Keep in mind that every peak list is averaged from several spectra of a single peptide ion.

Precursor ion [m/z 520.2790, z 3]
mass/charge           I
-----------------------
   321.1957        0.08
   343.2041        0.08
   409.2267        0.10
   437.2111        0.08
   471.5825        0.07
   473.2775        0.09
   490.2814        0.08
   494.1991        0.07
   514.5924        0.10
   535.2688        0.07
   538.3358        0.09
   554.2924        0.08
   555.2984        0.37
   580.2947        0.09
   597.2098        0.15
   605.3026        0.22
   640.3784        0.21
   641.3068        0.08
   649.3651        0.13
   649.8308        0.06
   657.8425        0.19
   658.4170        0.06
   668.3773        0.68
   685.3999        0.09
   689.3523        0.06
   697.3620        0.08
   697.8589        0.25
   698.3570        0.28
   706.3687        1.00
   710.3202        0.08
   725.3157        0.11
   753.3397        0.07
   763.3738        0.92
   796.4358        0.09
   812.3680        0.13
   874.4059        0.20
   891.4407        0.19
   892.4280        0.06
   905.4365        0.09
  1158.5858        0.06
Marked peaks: 763.37 [y(7)], 668.38 [b(6)], 555.30 [b(5)], 698.36 [b(13)-18^2+ isotope], 697.86 [b(13)-18^2+], 605.30 [y(5)], 640.38 [a(6)], 874.41 [y(8)-17], 657.84 [y(12)^2+], 891.44 [y(8)], 649.37 [internal PRPGLQ], 514.59 [parent-17^3+], 796.44 [b(7)], 697.36 [y(13)-18^2+], 554.29 [internal PGLQGT], 437.21 [y(8)-18^2+], 641.31 [b(12)-18^2+], 490.28 [y(4)], 535.27 [b(10)^2+], 1158.59 [y(11)]
Candidate: FPRPGLQGTDETLK
Confidence: 99%
Modified residues: none | Cleavages seen: 7 of 13 | Order not shown by the fragments: F1-P2, P4-G5, G8-T9, E11-K14

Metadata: The sample was prepared from Zea mays. MS/MS fragmentation: CID.